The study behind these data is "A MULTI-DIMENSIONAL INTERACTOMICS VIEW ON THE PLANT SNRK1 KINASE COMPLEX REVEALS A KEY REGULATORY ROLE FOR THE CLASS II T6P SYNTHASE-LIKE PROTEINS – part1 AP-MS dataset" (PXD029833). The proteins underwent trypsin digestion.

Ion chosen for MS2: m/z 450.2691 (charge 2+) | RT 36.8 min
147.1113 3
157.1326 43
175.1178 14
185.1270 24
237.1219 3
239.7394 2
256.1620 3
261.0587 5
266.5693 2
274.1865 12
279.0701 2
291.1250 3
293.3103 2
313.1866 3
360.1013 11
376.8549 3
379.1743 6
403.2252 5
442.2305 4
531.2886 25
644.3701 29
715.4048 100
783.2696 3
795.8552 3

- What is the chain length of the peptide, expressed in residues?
  Its length is 8 residues.

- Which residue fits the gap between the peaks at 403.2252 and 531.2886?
  For a gap of 128.0634, the match is glutamine (Q), with residue mass 128.0586.

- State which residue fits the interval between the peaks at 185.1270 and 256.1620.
  Taking the difference yields 71.0350, in agreement with alanine (A), residue mass 71.0371.

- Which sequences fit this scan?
    AIALQEVR - high

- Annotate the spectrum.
  a2 157.1326; y1 175.1178; b2 185.1270; b3 256.1620; y2 274.1865; ALQ internal 313.1866; y3 403.2252; y4 531.2886; y5 644.3701; y6 715.4048

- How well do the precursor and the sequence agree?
  The error is 0.0 ppm, given a calculated m/z of 450.2691.